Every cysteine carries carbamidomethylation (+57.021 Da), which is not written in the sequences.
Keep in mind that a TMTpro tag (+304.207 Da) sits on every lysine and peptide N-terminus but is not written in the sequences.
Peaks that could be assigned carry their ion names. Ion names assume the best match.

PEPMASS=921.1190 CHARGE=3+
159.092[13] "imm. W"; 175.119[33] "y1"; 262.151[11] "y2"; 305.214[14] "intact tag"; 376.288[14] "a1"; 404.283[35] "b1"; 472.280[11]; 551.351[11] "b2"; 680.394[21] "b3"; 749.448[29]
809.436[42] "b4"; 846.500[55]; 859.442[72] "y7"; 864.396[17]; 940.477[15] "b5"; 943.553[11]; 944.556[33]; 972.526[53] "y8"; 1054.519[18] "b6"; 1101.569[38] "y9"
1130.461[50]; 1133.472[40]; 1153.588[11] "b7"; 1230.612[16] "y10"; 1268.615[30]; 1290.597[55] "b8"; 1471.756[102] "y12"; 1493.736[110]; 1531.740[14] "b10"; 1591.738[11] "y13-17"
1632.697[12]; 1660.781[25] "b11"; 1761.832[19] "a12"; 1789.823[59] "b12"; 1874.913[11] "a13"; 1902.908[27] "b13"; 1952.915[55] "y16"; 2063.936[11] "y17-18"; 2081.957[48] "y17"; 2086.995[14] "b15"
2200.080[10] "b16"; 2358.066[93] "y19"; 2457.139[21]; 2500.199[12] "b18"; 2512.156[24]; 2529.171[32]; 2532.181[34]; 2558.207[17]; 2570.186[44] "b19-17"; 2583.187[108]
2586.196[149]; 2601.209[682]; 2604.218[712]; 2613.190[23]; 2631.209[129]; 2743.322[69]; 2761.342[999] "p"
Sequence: VFEEMNVDLQEELPSLWNSR and a sodium ion in place of a proton (+21.982 Da), position not fixed by the fragments (fairly high)
Protein match: Myc box-dependent-interacting protein 1 (Bin1, O08839)
Taxon: Rattus norvegicus
Neutral mass: 2760.335 Da

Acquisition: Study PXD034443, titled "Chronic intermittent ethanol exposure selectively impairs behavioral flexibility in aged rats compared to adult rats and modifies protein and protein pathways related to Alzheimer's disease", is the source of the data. Biological source: Rattus norvegicus. Experimental condition: material: hippocampus; time: aged (70 weeks old at start); tmt mix: ethanol gavage and water gavage rats; fraction: 22. Digestion enzyme: trypsin. Spectra from Q Exactive HF.